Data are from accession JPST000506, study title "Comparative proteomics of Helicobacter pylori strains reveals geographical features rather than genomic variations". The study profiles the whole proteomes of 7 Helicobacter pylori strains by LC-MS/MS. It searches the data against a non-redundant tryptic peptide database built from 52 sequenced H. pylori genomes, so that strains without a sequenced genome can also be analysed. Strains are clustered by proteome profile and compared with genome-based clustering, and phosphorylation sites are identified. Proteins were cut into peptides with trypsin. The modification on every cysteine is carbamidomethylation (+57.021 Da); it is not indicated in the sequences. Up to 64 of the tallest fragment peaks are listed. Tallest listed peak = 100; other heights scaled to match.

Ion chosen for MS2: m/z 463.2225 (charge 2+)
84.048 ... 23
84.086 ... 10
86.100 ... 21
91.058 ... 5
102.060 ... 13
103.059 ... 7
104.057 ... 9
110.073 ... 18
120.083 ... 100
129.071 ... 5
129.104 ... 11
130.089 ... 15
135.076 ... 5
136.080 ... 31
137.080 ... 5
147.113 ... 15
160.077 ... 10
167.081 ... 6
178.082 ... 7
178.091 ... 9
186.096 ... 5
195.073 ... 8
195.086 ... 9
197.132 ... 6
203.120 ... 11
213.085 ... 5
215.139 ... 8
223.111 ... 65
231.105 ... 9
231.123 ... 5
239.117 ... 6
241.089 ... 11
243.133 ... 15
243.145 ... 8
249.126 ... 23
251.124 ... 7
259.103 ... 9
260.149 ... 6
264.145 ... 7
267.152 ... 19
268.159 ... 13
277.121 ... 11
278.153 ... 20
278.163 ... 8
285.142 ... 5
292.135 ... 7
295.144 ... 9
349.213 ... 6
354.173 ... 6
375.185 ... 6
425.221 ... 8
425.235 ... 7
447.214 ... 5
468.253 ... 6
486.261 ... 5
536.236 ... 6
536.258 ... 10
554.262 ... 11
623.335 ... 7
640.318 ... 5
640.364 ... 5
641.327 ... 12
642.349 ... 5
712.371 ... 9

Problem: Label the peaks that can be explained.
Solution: {"y1": 147.11, "y2": 278.15, "y3": 425.22, "y4": 554.26, "y4-H2O": 536.26, "b3-H2O": 354.17, "imm(F)": 120.08}

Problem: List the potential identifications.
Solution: EEIEFMK
Estimated probability: 95%

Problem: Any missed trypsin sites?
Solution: Count: 0.

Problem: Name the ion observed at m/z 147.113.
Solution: It is y1 at m/z 147.113: the last residue (K), charge 1+.

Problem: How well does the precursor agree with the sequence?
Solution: Referenced to the computed m/z of 463.2204, the error is +4.5 ppm.